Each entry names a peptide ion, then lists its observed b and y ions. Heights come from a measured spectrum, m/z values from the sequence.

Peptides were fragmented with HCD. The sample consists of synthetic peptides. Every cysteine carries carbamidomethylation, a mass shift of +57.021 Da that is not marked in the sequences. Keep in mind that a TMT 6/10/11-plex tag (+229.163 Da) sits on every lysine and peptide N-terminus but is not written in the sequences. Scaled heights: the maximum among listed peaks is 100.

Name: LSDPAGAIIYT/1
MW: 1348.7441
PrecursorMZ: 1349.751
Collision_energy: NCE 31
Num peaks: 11
343.254 7 b1
430.286 6 b2
545.313 100 b3
642.366 3 b4
713.403 10 b5
770.425 13 b6
805.445 2 y8
841.462 38 b7
954.546 33 b8
1067.630 20 b9
1230.693 8 b10

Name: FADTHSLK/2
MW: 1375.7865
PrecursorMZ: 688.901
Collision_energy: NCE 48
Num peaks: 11
376.276 50 y1
377.239 45 b1
448.276 22 b2
489.360 24 y2
563.303 100 b3
576.392 27 y3
664.350 19 b4
713.451 8 y4
801.409 8 b5
814.498 6 y5
888.441 4 b6

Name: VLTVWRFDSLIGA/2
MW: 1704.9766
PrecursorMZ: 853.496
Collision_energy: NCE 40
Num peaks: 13
329.239 83 b1
442.323 47 b2
492.813 14 b6 2+
543.370 51 b3
623.861 100 b8 2+
642.439 77 b4
667.377 41 b9 2+
723.919 26 b10 2+
780.461 11 b11 2+
828.518 26 b5
1064.552 17 y9
1264.668 20 y11
1377.753 37 y12